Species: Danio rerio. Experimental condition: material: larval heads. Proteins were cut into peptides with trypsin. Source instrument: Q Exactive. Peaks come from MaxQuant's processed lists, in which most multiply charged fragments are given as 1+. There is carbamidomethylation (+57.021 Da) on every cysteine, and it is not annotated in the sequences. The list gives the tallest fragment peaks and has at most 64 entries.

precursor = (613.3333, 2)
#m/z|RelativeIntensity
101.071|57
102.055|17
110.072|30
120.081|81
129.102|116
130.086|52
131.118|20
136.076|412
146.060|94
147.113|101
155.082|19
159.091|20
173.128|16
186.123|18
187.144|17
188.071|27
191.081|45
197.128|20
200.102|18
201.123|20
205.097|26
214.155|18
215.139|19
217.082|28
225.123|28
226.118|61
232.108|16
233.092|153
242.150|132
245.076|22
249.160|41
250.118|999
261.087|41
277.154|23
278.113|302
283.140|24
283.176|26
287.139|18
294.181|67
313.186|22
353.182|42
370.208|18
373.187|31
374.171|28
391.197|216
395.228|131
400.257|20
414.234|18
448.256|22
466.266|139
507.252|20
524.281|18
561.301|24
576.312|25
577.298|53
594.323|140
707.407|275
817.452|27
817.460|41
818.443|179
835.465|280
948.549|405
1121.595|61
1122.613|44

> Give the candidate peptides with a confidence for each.
* NYLQLQATFK - 0.99

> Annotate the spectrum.
101.071 is imm. Q, 120.081 is imm. F, 129.102 is y1-H2O, 130.086 is y1-NH3, 136.076 is imm. Y, 147.113 is y1, 200.102 is internal QA, 214.155 is internal LQ-CO, 242.150 is internal LQ, 250.118 is a2, 261.087 is b2-NH3, 277.154 is y2-NH3, 278.113 is b2, 294.181 is y2, 313.186 is internal LQA, 370.208 is internal QLQ, 373.187 is b3-H2O, 374.171 is b3-NH3, 391.197 is b3, 395.228 is y3, 414.234 is internal LQAT, 448.256 is y4-H2O, 466.266 is y4, 576.312 is y5-H2O, 577.298 is y5-NH3, 594.323 is y5, 707.407 is y6, 817.460 is y7-H2O, 818.443 is y7-NH3, 835.465 is y7, 948.549 is y8

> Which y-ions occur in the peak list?
y1, y2, y3, y4, y5, y6, y7 and y8.

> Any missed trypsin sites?
Zero.